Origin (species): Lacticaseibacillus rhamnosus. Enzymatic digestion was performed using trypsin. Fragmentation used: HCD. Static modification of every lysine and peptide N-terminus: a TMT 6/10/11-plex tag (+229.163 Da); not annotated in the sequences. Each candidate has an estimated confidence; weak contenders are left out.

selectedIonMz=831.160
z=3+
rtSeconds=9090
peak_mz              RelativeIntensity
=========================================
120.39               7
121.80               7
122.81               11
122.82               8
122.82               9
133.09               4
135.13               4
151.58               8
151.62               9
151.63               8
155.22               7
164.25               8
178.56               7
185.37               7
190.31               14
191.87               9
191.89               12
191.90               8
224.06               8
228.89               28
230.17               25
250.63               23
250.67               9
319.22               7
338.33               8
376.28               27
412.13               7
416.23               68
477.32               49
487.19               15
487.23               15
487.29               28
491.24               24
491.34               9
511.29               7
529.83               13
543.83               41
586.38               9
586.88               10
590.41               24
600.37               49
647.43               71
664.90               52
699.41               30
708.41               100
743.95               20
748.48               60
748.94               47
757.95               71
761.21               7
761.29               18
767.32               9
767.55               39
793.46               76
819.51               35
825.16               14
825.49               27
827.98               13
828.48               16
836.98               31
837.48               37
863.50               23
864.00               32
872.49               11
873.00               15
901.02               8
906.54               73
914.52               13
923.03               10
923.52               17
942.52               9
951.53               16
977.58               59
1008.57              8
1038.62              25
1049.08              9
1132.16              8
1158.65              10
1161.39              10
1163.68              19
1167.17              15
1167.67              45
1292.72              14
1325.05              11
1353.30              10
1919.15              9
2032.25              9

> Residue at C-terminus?
Lysine, symbol K.

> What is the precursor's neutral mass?
With 1.00728 as the proton mass, (m/z − 1.00728) × 3 = 2490.458 Da.

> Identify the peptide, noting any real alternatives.
AN[+0.9840]KAELIESVASATGLTK (very strong, 98%)

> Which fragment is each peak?
708.41 is b9++ | 793.46 is b11++ | 906.54 is y7+ | 647.43 is y4+ | 757.95 is b10++ | 416.23 is b2+ | 748.48 is y5+ | 977.58 is y8+ | 664.90 is b8++ | 477.32 is y2+ | 600.37 is b7++ | 748.94 is b10-H2O++ | 543.83 is b6++ | 837.48 is b12++ M+1 | 819.51 is y6+ | 864.00 is b13-H2O++ M+1 | 836.98 is b12++ | 699.41 is b9-H2O++ | 487.29 is b5++ | 825.49 is precursor-NH3+++ | 376.28 is y1+ | 230.17 is cleaved tag | 1038.62 is y16++ | 590.41 is y3+ | 863.50 is b13-H2O++ | 1163.68 is y10+ | 923.52 is b14++ M+1 | 828.48 is b12-H2O++ M+1 | 951.53 is b15++ | 873.00 is b13++ M+1 | 825.16 is precursor-H2O+++ | 1292.72 is y11+ | 827.98 is b12-H2O++ | 872.49 is b13++ | 923.03 is b14++ | 942.52 is b15-H2O++

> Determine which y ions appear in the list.
y1, y2, y3, y4, y5, y6, y7, y8, y10, y11 and y16.